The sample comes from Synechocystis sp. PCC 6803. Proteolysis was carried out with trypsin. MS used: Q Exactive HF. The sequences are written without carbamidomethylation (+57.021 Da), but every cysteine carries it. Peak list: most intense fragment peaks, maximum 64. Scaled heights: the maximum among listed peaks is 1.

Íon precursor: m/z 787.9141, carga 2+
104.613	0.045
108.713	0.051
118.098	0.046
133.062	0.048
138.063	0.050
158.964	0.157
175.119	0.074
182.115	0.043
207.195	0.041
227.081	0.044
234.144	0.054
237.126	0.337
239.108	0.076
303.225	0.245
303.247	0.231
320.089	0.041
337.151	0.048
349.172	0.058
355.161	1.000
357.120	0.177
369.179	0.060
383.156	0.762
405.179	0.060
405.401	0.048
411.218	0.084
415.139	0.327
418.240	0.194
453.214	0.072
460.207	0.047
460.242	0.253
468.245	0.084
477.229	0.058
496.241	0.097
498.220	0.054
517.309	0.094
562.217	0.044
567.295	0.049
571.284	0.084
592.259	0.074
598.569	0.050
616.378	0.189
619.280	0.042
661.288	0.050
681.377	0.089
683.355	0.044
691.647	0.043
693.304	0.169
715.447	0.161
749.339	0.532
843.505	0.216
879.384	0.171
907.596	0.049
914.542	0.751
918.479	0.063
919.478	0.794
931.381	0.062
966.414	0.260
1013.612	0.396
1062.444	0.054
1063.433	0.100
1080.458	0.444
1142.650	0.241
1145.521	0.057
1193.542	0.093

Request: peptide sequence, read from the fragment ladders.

Neutral precursor mass: 1573.814 Da, from m/z 787.9141 at charge 2+.

y series, C-terminal end first, starting from the mass of water plus a proton (19.018):
y1 175.119: +156.101 = R
y(n) 418.240: +243.121 = a gap consistent with D + K, or R + S
y(n) 517.309: +99.069 = V
y(n) 616.378: +99.069 = V
y(n) 715.447: +99.069 = V
y(n) 843.505: +128.058 = Q
y(n) 914.542: +71.037 = A
y(n) 1013.612: +99.070 = V
y(n) 1142.650: +129.038 = E
Last y ion to MH+: 432.17 = a stretch of undetermined residues

b-ion ladder, read starting at the N-terminus, from a single proton (1.007):
b(n) 320.089: +319.082 = a stretch of undetermined residues
b(n) 562.217: +242.128 = a gap consistent with E + L/I, or K + N
b(n) 661.288: +99.071 = V

From b 320.089, y 1142.650 and the neutral mass: 113.09 = L/I

What the steps support is <gap 319.082>LEVAQVVV<gap 243.121>R; they leave the rest open. Any L could be I.

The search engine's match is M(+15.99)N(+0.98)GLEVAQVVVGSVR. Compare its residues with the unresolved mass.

319.082 = M(+15.99)N(+0.98)G (calculated 319.084)
243.121 = GSV (calculated 243.122)
The whole peptide comes to 1573.813 Da, against 1573.814 measured.

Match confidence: secure, 99%
What each peak is:
| m/z | ion |
|---|---|
| 175.119 | y1 |
| 320.089 | b3 |
| 369.179 | b4-CH4SO |
| 418.240 | y4 |
| 498.220 | b5-CH4SO |
| 517.309 | y5 |
| 562.217 | b5 |
| 616.378 | y6 |
| 661.288 | b6 |
| 715.447 | y7 |
| 843.505 | y8 |
| 914.542 | y9 |
| 1013.612 | y10 |
| 1142.650 | y11 |